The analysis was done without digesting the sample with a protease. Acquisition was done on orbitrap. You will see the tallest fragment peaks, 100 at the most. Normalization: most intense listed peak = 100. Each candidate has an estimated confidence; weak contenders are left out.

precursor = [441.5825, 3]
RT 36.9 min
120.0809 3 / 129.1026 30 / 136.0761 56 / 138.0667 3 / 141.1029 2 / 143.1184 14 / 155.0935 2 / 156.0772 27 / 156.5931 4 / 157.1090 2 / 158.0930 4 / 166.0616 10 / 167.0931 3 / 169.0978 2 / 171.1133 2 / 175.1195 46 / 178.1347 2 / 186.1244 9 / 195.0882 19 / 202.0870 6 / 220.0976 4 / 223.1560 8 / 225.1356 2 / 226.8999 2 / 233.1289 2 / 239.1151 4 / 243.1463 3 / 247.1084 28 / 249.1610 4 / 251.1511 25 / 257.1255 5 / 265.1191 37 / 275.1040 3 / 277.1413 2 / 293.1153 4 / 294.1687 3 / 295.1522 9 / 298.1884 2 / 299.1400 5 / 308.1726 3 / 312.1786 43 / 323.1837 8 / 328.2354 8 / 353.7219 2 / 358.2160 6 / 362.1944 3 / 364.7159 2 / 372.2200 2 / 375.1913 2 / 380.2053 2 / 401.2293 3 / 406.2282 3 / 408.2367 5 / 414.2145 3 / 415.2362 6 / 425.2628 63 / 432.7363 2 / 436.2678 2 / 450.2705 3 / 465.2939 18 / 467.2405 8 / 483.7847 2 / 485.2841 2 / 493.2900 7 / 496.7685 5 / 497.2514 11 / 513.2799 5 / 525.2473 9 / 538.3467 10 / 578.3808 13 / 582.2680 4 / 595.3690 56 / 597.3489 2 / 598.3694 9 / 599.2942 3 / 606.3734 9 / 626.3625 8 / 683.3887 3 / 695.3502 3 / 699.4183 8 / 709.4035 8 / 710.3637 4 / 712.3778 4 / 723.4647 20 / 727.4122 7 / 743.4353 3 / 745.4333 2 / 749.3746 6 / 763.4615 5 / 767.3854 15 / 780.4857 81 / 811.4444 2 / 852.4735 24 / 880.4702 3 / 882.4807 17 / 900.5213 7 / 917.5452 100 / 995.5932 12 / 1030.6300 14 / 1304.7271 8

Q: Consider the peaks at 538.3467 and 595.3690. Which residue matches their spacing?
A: Delta = 57.0223; match: glycine (G) (residue mass 57.0215).

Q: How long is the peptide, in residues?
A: Its length is 11 residues.

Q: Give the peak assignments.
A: {"136.0761": "Y immonium", "143.1184": "int GI-CO", "156.5931": "y2^2+", "157.1090": "y1-H2O", "158.0930": "y1-NH3", "167.0931": "int HG-CO", "171.1133": "int GI", "175.1195": "y1", "186.1244": "int GK", "195.0882": "int HG", "223.1560": "int LH-CO", "243.1463": "int GKG", "251.1511": "int LH", "265.1191": "a2", "275.1040": "b2-H2O", "293.1153": "b2", "294.1687": "y2-H2O", "295.1522": "y2-NH3", "298.1884": "y5^2+", "308.1726": "int LHG", "312.1786": "y2", "323.1837": "int HGK", "353.7219": "y6-NH3^2+", "380.2053": "int HGKG", "408.2367": "y3-NH3", "414.2145": "int YLH", "425.2628": "y3", "436.2678": "int LHGK", "525.2473": "b4-H2O", "538.3467": "y4", "582.2680": "b5-H2O", "595.3690": "y5", "597.3489": "y10^2+", "710.3637": "b6-H2O", "723.4647": "y6", "763.4615": "y7-NH3", "767.3854": "b7-H2O", "780.4857": "y7", "880.4702": "b8-H2O", "900.5213": "y8-NH3", "917.5452": "y8", "1030.6300": "y9"}

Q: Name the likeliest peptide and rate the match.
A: EYLHGKGIIHR
Posterior probability: 99%
Also possible: nothing close

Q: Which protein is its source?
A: 3-phosphoinositide-dependent protein kinase 1 (PDPK1, O15530), residues 194 to 204; the same sequence is also encoded elsewhere (other genes: 1).

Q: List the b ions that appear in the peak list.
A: b2.

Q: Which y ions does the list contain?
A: y1, y2, y3, y4, y5, y6, y7, y8, y9 and y10.

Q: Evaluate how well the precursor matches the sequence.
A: Error +0.1 ppm vs. calculated m/z 441.5824.